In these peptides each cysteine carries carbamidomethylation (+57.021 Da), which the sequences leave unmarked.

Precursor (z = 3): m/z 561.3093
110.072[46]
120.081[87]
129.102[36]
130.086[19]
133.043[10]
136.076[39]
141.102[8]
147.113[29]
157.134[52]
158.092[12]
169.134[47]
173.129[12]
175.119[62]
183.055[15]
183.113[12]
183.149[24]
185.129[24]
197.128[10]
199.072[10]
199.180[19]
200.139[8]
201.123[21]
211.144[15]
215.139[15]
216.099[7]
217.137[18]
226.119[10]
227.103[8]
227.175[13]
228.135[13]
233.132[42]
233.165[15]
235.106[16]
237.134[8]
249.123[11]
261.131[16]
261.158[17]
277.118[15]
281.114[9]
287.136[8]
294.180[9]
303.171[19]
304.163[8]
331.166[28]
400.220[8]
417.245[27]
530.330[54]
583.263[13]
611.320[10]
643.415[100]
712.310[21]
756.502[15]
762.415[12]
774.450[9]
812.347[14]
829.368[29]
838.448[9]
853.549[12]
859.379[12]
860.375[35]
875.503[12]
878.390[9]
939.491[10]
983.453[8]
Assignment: LNKEDDNPLLLLER
Assignment confidence: secure, 99%
Could also be: none found
Modifications: none | Elemental formula: C73H124N20O25 | Precursor error: +0.8 ppm | Matched intensity: 28% | Bonds covered: 8 of 13 | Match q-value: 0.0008 | Observed mass: 1680.906 Da | Order taken from the database: L1-N2, K3-N7
Labelled peaks:
110.072[46] n/a
120.081[87] n/a
129.102[36] n/a
130.086[19] n/a
133.043[10] n/a
136.076[39] n/a
141.102[8] n/a
147.113[29] n/a
157.134[52] n/a
158.092[12] y(1)-NH3
169.134[47] n/a
173.129[12] n/a
175.119[62] y(1)
183.055[15] n/a
183.113[12] n/a
183.149[24] n/a
185.129[24] n/a
197.128[10] n/a
199.072[10] n/a
199.180[19] n/a
200.139[8] a(2)
201.123[21] n/a
211.144[15] n/a
215.139[15] n/a
216.099[7] n/a
217.137[18] n/a
226.119[10] n/a
227.103[8] n/a
227.175[13] n/a
228.135[13] b(2)
233.132[42] n/a
233.165[15] n/a
235.106[16] n/a
237.134[8] n/a
249.123[11] n/a
261.131[16] n/a
261.158[17] n/a
277.118[15] n/a
281.114[9] n/a
287.136[8] y(2)-NH3
294.180[9] n/a
303.171[19] n/a
304.163[8] y(2)
331.166[28] n/a
400.220[8] y(3)-NH3
417.245[27] y(3)
530.330[54] y(4)
583.263[13] n/a
611.320[10] n/a
643.415[100] y(5)
712.310[21] n/a
756.502[15] y(6)
762.415[12] n/a
774.450[9] n/a
812.347[14] b(7)-NH3
829.368[29] b(7)
838.448[9] n/a
853.549[12] y(7)
859.379[12] n/a
860.375[35] n/a
875.503[12] n/a
878.390[9] n/a
939.491[10] n/a
983.453[8] n/a

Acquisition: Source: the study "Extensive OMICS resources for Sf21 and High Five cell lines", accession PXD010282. Species listed for the study: Spodoptera frugiperda and Trichoplusia ni. The digest was prepared with trypsin. Peaks come from MaxQuant's processed lists, in which most multiply charged fragments are given as 1+.